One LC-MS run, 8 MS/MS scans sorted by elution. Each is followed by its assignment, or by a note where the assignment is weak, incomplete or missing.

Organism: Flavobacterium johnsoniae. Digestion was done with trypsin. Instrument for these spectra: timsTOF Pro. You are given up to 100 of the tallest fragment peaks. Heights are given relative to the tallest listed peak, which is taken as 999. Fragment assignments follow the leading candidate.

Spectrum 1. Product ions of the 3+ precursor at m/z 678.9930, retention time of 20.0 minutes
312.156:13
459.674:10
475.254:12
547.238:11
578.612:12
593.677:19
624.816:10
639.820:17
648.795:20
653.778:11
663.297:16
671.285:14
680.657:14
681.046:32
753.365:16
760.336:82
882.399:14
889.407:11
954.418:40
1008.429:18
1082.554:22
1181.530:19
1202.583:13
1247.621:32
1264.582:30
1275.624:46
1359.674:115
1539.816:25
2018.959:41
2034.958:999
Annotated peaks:
m/z 760.336: y8
m/z 954.418: y9
m/z 889.407: y17++
m/z 1275.624: b11
m/z 753.365: b7-NH3
m/z 475.254: b9-NH3++
m/z 1247.621: a11
m/z 2034.958: parent
Interpretation: TRPVAMNPVDH(+57.02)PMGGGEGR
Confidence: low

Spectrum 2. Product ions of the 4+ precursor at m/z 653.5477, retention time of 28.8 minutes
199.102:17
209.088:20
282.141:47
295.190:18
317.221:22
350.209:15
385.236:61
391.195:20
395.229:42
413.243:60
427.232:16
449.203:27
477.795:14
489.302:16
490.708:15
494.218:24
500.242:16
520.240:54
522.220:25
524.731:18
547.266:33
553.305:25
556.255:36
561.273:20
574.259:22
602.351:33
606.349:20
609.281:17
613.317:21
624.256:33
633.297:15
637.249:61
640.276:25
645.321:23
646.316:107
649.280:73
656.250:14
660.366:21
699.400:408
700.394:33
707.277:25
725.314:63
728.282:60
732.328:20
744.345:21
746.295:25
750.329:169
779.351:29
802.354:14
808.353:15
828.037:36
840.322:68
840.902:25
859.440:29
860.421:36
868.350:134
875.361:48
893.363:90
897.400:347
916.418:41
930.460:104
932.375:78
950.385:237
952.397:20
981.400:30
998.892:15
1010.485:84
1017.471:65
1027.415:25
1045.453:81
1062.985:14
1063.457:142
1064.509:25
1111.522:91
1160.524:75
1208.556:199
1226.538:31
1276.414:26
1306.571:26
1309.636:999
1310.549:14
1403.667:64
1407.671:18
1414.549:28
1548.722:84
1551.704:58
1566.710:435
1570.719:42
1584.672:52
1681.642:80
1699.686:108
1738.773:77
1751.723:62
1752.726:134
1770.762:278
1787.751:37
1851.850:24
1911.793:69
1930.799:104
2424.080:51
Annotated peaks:
m/z 317.221: y3
m/z 602.351: y6
m/z 699.400: y7
m/z 350.209: y7++
m/z 859.440: y8
m/z 930.460: y9
m/z 1160.524: y11
m/z 1548.722: y14
m/z 893.363: b9
m/z 950.385: b10
m/z 1063.457: b11
m/z 1226.538: b12
m/z 1752.726: b17
m/z 875.361: b9-H2O
m/z 932.375: b10-H2O
m/z 1045.453: b11-H2O
m/z 868.350: b17-NH3++
m/z 649.280: parent-NH3++++
m/z 449.203: internal DGIY
Interpretation: FGGKDTDGDGIYD(-18.01)KDDAC(+57.02)PDVAGLK
Confidence: moderate

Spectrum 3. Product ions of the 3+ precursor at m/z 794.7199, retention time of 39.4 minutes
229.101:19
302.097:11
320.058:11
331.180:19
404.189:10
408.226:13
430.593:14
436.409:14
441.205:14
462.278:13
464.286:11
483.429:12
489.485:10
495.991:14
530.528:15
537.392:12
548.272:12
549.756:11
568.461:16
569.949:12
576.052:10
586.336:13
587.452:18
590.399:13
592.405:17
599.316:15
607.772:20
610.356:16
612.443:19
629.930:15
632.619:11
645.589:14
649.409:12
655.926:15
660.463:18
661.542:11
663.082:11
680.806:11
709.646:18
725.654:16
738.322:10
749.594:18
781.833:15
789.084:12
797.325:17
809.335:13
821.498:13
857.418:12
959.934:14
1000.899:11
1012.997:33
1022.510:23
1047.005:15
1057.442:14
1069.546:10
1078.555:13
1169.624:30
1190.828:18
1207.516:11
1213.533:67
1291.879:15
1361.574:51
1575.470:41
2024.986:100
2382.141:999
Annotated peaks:
m/z 464.286: y4
m/z 1169.624: y11
m/z 2024.986: y18
m/z 1012.997: y18++
m/z 229.101: b2
m/z 404.189: b7++
m/z 549.756: b9++
m/z 1213.533: b10
m/z 680.806: b11++
m/z 738.322: b12++
m/z 781.833: b13++
m/z 959.934: b17++
m/z 2382.141: parent
Interpretation: PMEPSKHQYDFDSATAIGFLK
Confidence: high
Matched intensity: 62%
Bond coverage: 9 of 20

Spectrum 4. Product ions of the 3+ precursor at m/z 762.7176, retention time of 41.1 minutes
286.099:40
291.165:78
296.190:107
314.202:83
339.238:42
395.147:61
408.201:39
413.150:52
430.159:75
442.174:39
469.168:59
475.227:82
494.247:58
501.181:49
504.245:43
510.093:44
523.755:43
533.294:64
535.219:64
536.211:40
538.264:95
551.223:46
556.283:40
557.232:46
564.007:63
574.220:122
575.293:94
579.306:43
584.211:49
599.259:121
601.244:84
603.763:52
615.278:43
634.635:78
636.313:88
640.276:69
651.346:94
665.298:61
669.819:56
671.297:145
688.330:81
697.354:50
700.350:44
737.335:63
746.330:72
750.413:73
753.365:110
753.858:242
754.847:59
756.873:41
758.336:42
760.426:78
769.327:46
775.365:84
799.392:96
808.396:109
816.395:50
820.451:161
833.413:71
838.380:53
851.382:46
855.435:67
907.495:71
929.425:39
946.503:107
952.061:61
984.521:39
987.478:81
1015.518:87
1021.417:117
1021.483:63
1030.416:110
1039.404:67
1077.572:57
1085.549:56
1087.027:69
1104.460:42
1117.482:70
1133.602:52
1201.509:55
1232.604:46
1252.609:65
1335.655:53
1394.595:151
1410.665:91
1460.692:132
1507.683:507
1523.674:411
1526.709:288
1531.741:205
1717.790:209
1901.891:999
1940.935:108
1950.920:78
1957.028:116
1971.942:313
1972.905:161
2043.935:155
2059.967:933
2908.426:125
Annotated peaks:
m/z 855.435: y8
m/z 1085.549: y10
m/z 1232.604: y11
m/z 1460.692: y13
m/z 1531.741: y14
m/z 1717.790: y16
m/z 1901.891: y18
m/z 1972.905: y19
m/z 2059.967: y20
m/z 1087.027: y21++
m/z 314.202: b3
m/z 1021.483: y20-H2O++
m/z 1950.920: b19-NH3
m/z 408.201: internal GVNH
Interpretation: IISAPSADAPMFVMGVNHETAK
Confidence: moderate

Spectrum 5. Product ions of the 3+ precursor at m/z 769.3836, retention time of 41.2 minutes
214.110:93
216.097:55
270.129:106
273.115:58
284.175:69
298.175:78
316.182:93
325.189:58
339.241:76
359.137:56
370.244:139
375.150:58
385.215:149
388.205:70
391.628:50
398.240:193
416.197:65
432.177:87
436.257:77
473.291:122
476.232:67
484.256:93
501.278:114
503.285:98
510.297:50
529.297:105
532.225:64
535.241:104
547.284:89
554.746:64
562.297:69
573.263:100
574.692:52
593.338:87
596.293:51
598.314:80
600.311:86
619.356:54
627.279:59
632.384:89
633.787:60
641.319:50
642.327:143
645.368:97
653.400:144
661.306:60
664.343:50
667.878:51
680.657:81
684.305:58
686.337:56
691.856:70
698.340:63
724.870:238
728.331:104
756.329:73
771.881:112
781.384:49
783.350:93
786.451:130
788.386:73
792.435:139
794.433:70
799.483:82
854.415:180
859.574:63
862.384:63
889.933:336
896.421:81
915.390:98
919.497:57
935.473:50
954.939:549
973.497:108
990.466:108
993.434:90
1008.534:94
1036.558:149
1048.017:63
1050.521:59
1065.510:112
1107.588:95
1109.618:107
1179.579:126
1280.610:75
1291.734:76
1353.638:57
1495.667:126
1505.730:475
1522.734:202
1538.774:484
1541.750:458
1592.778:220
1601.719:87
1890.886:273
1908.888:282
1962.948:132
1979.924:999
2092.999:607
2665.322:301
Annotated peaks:
m/z 284.175: y2
m/z 385.215: y3
m/z 645.368: y5
m/z 792.435: y6
m/z 1179.579: y10
m/z 1280.610: y11
m/z 724.870: y13++
m/z 1505.730: y14
m/z 1592.778: y15
m/z 1908.888: y18
m/z 954.939: y18++
m/z 1979.924: y19
m/z 990.466: y19++
m/z 2092.999: y20
m/z 698.340: y20+++
m/z 398.240: b5
m/z 600.311: b7
m/z 388.205: y6-NH3++
m/z 788.386: y15-NH3++
m/z 1890.886: y18-H2O
m/z 370.244: a5
Interpretation: GGVLAMANSGPATN(+0.98)GSQFFITHK
Confidence: high
Runners-up: GGVLAMANSGPATNGSQ(+0.98)FFITHK, very low
The site of the modification is ambiguous.
Matched intensity: 39%
Bond coverage: 13 of 22

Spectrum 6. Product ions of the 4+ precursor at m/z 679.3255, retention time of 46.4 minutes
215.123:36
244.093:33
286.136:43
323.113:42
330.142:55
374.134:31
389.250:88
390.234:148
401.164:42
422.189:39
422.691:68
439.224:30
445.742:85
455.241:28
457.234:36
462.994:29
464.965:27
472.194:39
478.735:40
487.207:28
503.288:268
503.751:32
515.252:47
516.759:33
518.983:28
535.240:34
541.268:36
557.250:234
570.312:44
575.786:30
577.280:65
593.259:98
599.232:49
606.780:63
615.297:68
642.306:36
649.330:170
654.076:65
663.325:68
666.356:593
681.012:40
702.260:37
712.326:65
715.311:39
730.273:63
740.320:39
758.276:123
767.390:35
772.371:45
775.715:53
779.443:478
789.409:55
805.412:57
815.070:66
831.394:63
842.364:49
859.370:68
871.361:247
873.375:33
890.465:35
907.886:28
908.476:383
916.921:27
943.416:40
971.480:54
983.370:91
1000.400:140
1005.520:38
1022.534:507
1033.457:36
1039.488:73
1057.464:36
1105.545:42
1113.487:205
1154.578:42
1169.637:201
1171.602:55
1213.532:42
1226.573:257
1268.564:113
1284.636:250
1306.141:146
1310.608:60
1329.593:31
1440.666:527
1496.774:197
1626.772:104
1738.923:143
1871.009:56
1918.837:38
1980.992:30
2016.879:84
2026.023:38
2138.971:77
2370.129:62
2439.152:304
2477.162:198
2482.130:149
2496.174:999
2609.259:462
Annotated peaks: no ion series assigned
Interpretation: unknown

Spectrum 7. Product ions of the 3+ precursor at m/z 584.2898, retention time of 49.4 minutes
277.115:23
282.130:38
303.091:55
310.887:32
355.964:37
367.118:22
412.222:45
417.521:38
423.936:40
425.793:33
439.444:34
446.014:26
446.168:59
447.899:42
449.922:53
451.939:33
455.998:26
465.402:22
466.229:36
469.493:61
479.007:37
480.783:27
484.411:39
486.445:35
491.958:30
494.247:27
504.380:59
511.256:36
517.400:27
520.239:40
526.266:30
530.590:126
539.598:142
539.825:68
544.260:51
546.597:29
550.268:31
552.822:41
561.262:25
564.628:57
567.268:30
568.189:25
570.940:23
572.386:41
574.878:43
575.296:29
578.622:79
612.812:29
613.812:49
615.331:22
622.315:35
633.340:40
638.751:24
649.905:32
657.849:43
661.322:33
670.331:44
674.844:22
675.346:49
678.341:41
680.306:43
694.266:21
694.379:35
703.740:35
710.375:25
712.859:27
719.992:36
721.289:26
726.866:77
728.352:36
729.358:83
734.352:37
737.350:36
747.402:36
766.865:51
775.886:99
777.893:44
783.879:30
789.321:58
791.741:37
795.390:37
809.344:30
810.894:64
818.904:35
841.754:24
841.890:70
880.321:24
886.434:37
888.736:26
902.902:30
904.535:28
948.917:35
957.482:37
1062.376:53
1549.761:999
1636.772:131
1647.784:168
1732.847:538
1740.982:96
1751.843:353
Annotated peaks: no ion series assigned
Interpretation: no reliable match

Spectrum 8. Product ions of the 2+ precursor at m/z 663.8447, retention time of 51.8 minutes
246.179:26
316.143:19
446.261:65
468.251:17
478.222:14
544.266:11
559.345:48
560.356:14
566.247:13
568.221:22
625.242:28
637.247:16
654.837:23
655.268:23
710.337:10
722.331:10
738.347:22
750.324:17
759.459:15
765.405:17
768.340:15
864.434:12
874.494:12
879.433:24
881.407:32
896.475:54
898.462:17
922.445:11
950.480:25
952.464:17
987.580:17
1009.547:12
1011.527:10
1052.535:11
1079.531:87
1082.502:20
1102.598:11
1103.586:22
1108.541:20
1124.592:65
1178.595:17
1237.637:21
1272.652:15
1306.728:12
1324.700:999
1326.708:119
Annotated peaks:
m/z 246.179: y2
m/z 446.261: y4
m/z 559.345: y5
m/z 759.459: y7
m/z 874.494: y8
m/z 987.580: y9
m/z 568.221: b5
m/z 768.340: b7
m/z 881.407: b8
m/z 952.464: b9
m/z 1108.541: y10-H2O
m/z 637.247: b6-H2O
m/z 750.324: b7-H2O
m/z 654.837: parent-H2O++
Interpretation: SLDLDSIIAEVK + an aluminium ion in place of three protons (+23.958 Da) (site open)
Confidence: high